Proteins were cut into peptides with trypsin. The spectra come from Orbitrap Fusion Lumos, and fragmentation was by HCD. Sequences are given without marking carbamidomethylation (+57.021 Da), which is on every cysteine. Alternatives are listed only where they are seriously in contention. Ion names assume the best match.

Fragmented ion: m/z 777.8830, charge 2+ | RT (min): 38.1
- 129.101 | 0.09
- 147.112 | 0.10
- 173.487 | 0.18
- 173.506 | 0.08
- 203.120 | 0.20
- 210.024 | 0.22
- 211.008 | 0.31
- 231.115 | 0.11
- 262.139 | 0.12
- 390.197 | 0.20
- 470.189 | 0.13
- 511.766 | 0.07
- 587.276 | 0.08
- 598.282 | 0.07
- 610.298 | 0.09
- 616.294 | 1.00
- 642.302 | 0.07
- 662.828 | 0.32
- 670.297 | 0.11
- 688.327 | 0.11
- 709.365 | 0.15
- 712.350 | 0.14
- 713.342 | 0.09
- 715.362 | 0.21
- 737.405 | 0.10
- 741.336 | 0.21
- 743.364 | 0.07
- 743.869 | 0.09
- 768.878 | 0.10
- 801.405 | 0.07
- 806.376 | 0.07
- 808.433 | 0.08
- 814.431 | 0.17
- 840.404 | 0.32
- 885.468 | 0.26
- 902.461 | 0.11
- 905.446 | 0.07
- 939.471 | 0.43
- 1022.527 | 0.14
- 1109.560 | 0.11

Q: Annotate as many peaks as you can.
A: 129.101 (y1-H2O+) | 147.112 (y1+) | 203.120 (a2+) | 231.115 (b2+) | 262.139 (y2+) | 390.197 (y4+) | 470.189 (internal PEGAD) | 511.766 (y10++) | 598.282 (y6-H2O+) | 616.294 (y6+) | 642.302 (a6+) | 662.828 (y13++) | 670.297 (b6+) | 713.342 (a7+) | 715.362 (y7+) | 741.336 (b7+) | 768.878 (parent-H2O++) | 814.431 (y8+) | 840.404 (b8+) | 885.468 (y9+) | 939.471 (b9+) | 1022.527 (y10+) | 1109.560 (y11+)

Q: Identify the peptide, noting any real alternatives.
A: MVSQSHAVVPEGADK
Assignment confidence: 0.99
Other possibilities: none

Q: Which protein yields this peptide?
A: Macrophage mannose receptor 1 (Mrc1, Q61830), residues 488 to 502.